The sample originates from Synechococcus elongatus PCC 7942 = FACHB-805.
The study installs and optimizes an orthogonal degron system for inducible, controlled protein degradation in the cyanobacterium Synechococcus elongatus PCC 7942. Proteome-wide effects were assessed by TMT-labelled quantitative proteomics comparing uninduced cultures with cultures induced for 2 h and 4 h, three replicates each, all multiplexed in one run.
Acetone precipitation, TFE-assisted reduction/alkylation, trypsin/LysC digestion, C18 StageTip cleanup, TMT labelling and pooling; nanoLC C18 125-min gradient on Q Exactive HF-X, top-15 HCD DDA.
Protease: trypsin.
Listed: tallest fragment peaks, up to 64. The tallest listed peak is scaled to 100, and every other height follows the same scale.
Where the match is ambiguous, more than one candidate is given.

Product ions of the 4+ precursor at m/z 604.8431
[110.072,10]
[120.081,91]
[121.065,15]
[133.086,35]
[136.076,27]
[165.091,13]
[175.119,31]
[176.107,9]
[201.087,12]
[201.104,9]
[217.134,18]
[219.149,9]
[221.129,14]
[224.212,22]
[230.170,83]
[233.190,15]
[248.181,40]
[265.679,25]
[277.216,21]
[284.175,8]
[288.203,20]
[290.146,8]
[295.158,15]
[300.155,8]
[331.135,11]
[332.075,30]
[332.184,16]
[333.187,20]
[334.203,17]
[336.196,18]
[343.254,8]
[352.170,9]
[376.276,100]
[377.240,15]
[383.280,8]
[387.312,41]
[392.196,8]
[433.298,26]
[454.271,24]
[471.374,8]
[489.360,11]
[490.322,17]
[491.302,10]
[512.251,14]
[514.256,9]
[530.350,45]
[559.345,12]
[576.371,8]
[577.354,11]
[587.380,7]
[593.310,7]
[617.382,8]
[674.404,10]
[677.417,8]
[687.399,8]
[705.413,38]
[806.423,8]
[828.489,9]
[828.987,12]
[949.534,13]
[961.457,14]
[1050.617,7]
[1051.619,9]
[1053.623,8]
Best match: (tmt)-FLSQPFFVAEVFTGSPGK(tmt)
Certainty: 0.99
Molecular formula: C111[13C]8H176N22[15N]2O29
Mass error: +7.8 ppm
Intensity explained: 43%
Bond coverage: 10 of 17
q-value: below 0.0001
Organism: Synechococcus elongatus
Precursor neutral mass: 2415.343 Da
Identified fragments: imm. F (120.081) | tag ion (230.170) | y3++ (265.679) | int VAE (300.155) | y1 (376.276) | b1 (377.240) | int PFF (392.196) | y2 (433.298) | b2 (490.322) | y3 (530.350) | b3-H2O (559.345) | b3 (577.354) | y4 (617.382) | y5 (674.404) | a4 (677.417) | b4-H2O (687.399) | b4 (705.413) | b6 (949.534)